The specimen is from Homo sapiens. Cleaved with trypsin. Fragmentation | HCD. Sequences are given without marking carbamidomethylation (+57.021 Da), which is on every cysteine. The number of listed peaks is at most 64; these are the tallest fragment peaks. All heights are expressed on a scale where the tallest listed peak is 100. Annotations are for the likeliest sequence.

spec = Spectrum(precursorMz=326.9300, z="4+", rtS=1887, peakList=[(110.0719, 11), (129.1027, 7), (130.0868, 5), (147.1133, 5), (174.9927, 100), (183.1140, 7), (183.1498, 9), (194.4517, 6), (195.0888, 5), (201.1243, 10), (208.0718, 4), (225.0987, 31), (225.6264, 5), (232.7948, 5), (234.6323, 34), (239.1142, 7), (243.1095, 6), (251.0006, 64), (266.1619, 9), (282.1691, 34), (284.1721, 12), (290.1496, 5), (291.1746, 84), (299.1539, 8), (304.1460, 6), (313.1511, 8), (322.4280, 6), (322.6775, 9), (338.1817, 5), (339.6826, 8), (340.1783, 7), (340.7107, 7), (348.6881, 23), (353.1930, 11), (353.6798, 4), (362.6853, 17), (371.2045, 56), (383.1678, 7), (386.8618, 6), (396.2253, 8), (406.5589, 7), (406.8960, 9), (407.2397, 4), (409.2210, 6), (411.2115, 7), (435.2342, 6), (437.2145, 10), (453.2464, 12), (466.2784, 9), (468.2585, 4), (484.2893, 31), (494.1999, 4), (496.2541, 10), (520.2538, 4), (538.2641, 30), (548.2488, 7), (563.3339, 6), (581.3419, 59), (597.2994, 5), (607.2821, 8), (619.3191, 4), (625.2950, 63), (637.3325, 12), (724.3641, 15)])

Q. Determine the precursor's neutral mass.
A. Using (m/z − 1.00728) × 4, the mass is 1303.691 Da.

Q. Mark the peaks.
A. 147.11 -> y1+ +K | 284.17 -> y2+ +H | 371.20 -> y3+ +S | 484.29 -> y4+ +L | 581.34 -> y5+ +P | 291.17 -> y5++ | 194.45 -> y5+++ | 340.71 -> y6++ +V | 406.56 -> y11+++ | 383.17 -> b4+ | 496.25 -> b5+ +L | 625.30 -> b6+ +E | 313.15 -> b6++ | 724.36 -> b7+ +V | 362.69 -> b7++ | 411.21 -> b8++ +P | 129.10 -> y1-H2O+ | 130.09 -> y1-NH3+ | 266.16 -> y2-H2O+ | 353.19 -> y3-H2O+ | 466.28 -> y4-H2O+ | 563.33 -> y5-H2O+ | 282.17 -> y5-H2O++ | 396.23 -> y7-H2O++ | 607.28 -> b6-H2O+ | 304.15 -> b6-H2O++ | 353.68 -> b7-H2O++ | 468.26 -> a5+ | 597.30 -> a6+ | 322.43 -> parent-H2O++++ | 183.11 -> internal-LS-H2O | 195.09 -> internal-HG | 201.12 -> internal-LS | 225.10 -> internal-SH | 239.11 -> internal-TH | 338.18 -> internal-LSH | 409.22 -> internal-THGL | 435.23 -> internal-PLSH | 437.21 -> internal-HGLE | 110.07 -> immonium H | 322.68 -> parent-H2O++++ 13C | 406.90 -> y11+++ 13C

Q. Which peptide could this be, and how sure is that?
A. STHGLEVPLSHK [near certain]

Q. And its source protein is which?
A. tRNA wybutosine-synthesizing protein 3 homolog (TYW3, Q6IPR3), residues 146 to 157.

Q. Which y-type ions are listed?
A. y1, y2, y3, y4, y5, y6 and y11.